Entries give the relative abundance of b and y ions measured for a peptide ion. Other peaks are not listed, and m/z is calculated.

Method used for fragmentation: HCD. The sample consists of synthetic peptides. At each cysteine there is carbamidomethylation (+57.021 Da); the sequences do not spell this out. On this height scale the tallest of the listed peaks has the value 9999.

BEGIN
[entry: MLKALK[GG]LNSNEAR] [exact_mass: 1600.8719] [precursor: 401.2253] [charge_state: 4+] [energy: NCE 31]
Product m/z,intensity,assignment
175.119,6000,y1
245.132,1600,b2
246.156,9999,y2
288.640,200,y5++
373.227,600,b3
375.199,9799,y3
400.247,400,b6++
444.264,1999,b4
456.789,400,b7++
489.242,3999,y4
523.273,400,y8++
557.348,1999,b5
576.274,2500,y5
614.348,300,b10++
690.317,1400,y6
799.486,600,b6
803.401,700,y7
912.570,200,b7
END

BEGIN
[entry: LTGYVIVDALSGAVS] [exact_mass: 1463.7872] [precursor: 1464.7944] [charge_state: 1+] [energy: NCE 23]
Product m/z,intensity,assignment
534.292,500,b5
647.376,700,b6
719.357,300,y8
746.445,1800,b7
818.425,700,y9
861.472,1200,b8
931.509,500,y10
932.509,4199,b9
1045.593,5297,b10
1132.625,2800,b11
1189.646,1400,b12
1250.663,200,y13
1260.683,9398,b13
1359.752,9999,b14
END

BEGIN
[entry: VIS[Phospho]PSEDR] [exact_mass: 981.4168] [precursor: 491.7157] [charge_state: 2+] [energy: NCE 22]
Product m/z,intensity,assignment
175.119,400,y1
213.160,4599,b2
290.146,600,y2
302.140,100,y5++
380.158,3701,b3
385.639,600,y6++
419.188,200,y3
442.181,3300,y7++
506.221,600,y4
603.273,6401,y5
770.272,9999,y6
883.356,500,y7
END